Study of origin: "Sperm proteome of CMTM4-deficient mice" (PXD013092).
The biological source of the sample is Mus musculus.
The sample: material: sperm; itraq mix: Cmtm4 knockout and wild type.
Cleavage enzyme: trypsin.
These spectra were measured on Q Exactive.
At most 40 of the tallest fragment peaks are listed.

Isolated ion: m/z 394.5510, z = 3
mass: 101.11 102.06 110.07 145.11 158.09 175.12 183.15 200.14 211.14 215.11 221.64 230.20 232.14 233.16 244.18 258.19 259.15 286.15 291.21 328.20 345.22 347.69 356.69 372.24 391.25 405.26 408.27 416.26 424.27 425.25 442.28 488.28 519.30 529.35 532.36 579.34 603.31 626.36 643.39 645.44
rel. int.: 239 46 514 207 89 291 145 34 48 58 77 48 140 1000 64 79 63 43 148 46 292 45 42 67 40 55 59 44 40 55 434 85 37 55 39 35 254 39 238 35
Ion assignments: y1 (175.12) | y2 (232.14) | y3 (345.22) | y4 (442.28) | y4(2+) (221.64) | y5 (579.34) | y6(2+) (347.69) | b1 (258.19) | b3 (488.28) | b4 (603.31) | y1-17 (158.09) | y2-17 (215.11) | y3-17 (328.20) | y4-18 (424.27) | y4-17 (425.25) | a1 (230.20) | internal PL-28 (183.15) | internal PL (211.14) | Imm-E (102.06) | Imm-H (110.07) | cleaved tag (145.11)
Best hit: [iTRAQ4plex]-LTEDHPLGR
P(correct): 99%
PTMs: an iTRAQ 4-plex tag on the N-terminus | Chemical formula: C48[13C]3H84N15[15N]O16 | Precursor mass error: -0.9 ppm | Backbone bonds with an ion: 7 of 8 | Protein: Coiled-coil domain-containing protein 27 (Ccdc27, Q3V036) | Protein's organism: Mus musculus | Observed mass: 1180.631 Da | Residues the ladder does not order: T2-E3